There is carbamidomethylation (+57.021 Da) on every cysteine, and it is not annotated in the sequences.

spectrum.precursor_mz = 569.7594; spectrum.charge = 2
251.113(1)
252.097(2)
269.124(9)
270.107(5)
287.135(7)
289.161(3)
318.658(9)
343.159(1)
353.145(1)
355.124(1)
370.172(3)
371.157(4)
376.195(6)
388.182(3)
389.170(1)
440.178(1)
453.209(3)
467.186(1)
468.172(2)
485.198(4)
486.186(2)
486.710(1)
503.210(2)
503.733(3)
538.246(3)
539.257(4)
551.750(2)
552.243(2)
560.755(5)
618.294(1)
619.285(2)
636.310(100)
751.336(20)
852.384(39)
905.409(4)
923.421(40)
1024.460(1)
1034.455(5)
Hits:
- NTATDPYSGGR - very high
PTMs: none; Molecular formula: C46H71N15O19; Theoretical neutral mass: 1137.5051 Da; Mass error: -0.7 ppm; Explained intensity: 92%; Order not shown by the fragments: G9-R11
Marked peaks: b3-18 at 269.124, b3-17 at 270.107, b3 at 287.135, y3 at 289.161, y6^2+ at 318.658, b4-18 at 370.172, b4-17 at 371.157, y4 at 376.195, b4 at 388.182, y9-18^2+ at 453.209, b5-18 at 485.198, b5-17 at 486.186, b5 at 503.210, y10-18^2+ at 503.733, y5 at 539.257, precursor-18^2+ at 560.755, y6-18 at 618.294, y6-17 at 619.285, y6 at 636.310, y7 at 751.336, y8 at 852.384, y9-18 at 905.409, y9 at 923.421, y10 at 1024.460

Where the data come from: Sample organism: Myxococcus xanthus. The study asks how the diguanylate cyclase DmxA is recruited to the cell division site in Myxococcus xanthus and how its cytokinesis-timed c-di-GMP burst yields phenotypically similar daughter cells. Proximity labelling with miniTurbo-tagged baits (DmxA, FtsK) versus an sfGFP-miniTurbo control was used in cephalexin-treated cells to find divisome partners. Conditions of this sample: material: cells; treatment: biotin 100 µM and cephalexin 35 µg/ml; time: 4 h; medium: 1% CTT liquid medium; extract: streptavidin enrichment of biotinylated proteins, on-bead tryptic digest. Protease for the digest: trypsin. Run on Orbitrap Exploris 480, fragmented with HCD.